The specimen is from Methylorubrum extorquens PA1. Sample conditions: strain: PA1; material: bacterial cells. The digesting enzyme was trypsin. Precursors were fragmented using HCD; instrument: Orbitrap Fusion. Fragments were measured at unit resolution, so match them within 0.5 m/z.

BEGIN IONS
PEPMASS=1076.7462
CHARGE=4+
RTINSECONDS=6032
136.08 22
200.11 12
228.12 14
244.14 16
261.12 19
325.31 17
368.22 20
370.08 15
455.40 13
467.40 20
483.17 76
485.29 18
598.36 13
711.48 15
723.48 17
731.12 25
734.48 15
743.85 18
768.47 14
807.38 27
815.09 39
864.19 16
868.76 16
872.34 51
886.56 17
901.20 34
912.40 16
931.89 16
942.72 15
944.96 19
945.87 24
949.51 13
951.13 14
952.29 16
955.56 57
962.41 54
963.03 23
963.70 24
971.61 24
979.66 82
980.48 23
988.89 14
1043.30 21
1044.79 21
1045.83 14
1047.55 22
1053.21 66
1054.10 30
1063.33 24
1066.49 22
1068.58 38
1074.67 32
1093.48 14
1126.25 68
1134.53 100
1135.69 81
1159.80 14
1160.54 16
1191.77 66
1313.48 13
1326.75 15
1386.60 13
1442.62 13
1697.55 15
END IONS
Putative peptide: IGGGTNWGWYAYDPGTNLIYFGTGNPAPWNETM[+15.9949]RPGDNK, probability 90%
Elemental formula: C195H271N51O59S
Precursor mass error: +1.5 ppm
Intensity explained: 43%
Bonds covered: 13 of 38
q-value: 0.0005
Residues whose order the peaks leave open: I1-G3, G4-Y12, P14-L18, T23-G24, P26-A27, P28-N30, E31-D37, N38-K39
Fragment annotation: immonium Y (136.08), a3+ (200.11), b3+ (228.12), y2-NH3+ (244.14), y2+ (261.12), b5-H2O+ (368.22), b6-NH3+ (483.17), y12++ (731.12), y14++ (815.09), y15++ (872.34), b9-NH3+ (912.40), y17++ (951.13), y26+++ (955.56), b18++ (962.41), y18++ (979.66), y19++ (1053.21), y9+ (1063.33), y20++ (1134.53), y10-NH3+ (1160.54), b12+ (1326.75), y12-H2O+ (1442.62)